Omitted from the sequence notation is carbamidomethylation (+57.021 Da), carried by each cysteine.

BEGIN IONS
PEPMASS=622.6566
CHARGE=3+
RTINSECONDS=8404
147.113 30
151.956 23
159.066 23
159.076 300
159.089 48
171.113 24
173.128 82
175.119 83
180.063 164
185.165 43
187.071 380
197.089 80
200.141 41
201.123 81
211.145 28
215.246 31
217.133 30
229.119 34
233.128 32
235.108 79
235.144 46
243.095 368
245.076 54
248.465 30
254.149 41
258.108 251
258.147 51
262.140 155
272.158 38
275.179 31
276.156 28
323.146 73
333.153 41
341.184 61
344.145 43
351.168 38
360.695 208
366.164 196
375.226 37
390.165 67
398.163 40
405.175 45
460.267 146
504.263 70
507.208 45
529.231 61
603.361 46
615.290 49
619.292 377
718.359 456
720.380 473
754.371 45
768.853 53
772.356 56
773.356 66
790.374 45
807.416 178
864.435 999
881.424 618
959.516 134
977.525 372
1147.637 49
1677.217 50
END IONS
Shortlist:
* DAAFNLSAVLGSPYWVR, 99%
Mods: none | Molecular formula: C87H128N22O24 | Mass error: +0.4 ppm | Matched intensity: 52% | From protein: Lipoprotein releasing system transmembrane protein (lolC, Q6MMY1) | Position in protein: 233-249 | Species: Bdellovibrio bacteriovorus | Stretches of unproven order: D1-A2, N5-S7, P13-Y14, W15-V16
Marked peaks:
- y1 +R, 175.12
- y3 +WV, 460.27
- y5 +PY, 720.38
- y5^2, 360.70
- y6 +S, 807.42
- y7 +G, 864.44
- y8 +L, 977.53
- y10 +AV, 1147.64
- b2 +DA, 187.07
- b3 +A, 258.11
- b4 +F, 405.18
- b8, 790.37
- y8-H2O, 959.52
- b8-H2O, 772.36
- a2, 159.08
- int(AV), 171.11
- int(LS-CO), 173.13
- int(LS), 201.12
- int(LSA-H2O), 254.15
- int(SAV), 258.15
- int(LSA), 272.16
- int(AFN), 333.15
- imm. W, 159.09

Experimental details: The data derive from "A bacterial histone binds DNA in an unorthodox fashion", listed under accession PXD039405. Experimental condition: organism: Bdellovibrio bacteriovorus; material: cells; extract: whole cell extract; method: Q Exactive, HCD, 120 min gradient. enzyme=trypsin. Fragmentation technique: HCD.